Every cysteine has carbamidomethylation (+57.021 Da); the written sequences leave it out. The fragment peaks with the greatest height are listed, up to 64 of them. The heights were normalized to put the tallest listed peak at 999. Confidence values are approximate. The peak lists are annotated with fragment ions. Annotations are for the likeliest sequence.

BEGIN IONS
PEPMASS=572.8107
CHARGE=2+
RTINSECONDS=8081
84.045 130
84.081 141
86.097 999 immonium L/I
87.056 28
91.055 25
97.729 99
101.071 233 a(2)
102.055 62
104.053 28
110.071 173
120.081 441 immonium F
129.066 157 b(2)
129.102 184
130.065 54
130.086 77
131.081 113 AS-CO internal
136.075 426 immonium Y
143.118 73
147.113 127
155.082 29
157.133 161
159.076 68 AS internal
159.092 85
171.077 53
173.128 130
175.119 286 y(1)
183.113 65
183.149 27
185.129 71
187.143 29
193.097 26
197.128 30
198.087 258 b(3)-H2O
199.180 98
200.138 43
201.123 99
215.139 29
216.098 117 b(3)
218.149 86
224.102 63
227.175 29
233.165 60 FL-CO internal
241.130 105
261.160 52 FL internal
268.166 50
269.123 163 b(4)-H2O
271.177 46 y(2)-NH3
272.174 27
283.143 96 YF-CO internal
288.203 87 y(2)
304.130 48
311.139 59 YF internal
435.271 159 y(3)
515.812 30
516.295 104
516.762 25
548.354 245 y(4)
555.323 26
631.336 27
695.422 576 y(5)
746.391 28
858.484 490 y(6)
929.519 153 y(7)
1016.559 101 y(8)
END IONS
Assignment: GASAYFLFLR
Probability correct: 0.99
Elemental formula: C56H81N13O13; Calculated monoisotopic mass: 1143.6077 Da; Precursor mass error: -0.7 ppm; Share of listed intensity explained: 66%; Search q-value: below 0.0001; Source protein: Plexin-B1 (Plxnb1, Q8CJH3); Taxon: Mus musculus; Order not shown by the fragments: G1-A2

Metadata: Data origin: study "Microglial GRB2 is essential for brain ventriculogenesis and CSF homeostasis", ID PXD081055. The sample analysed here came from Mus musculus. Whole brain lysed in RIPA, reduced, alkylated, chloroform/methanol precipitated, LysC/trypsin digested, C18 desalted; nanoLC (nanoACQUITY C18, 180 min gradient) on Q Exactive Plus, data-dependent top-20 HCD, label-free quantification. Sample conditions: material: whole brain; genotype: microglia-specific Grb2 knockout (Cx3cr1-Cre Grb2 fl/fl); health: hydrocephalus. The proteins had been digested by trypsin. Which instrument and fragmentation? Q Exactive Plus and HCD.